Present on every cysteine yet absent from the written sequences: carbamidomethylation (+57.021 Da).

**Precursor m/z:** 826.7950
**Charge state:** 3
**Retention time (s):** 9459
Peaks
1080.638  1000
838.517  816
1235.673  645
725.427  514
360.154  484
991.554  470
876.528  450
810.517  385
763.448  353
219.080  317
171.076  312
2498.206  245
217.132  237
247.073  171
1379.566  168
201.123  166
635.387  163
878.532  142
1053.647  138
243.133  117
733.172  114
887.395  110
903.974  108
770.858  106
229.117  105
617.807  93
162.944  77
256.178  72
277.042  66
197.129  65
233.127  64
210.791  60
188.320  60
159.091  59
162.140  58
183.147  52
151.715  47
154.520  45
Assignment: VRIPTTGIIEYPFDLQSIIFR (prob. 90%)
Chemical formula: C117H184N28O31 | Calculated monoisotopic mass: 2477.3682 Da | Explained intensity: 66% | Bond coverage: 9 of 20 | Observed mass: 2477.363 Da | Order not fixed by the main ion series: V1-R2, I3-G7, I9-E10, P12-F13, S17-R21
Explained peaks: 635.387 -> y5, 763.448 -> y6, 876.528 -> y7, 991.554 -> y8, 1235.673 -> y10, 256.178 -> b2, 725.427 -> b7, 838.517 -> b8, 1080.638 -> b10, 810.517 -> a8, 201.123 -> internal-SI, 229.117 -> internal-DL, 243.133 -> internal-IE, 360.154 -> internal-PFD

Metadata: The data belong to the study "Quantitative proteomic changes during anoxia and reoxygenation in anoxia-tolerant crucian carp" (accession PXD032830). Conditions of this sample: organism: Carassius carassius. Digest: trypsin. Instrument: Q Exactive.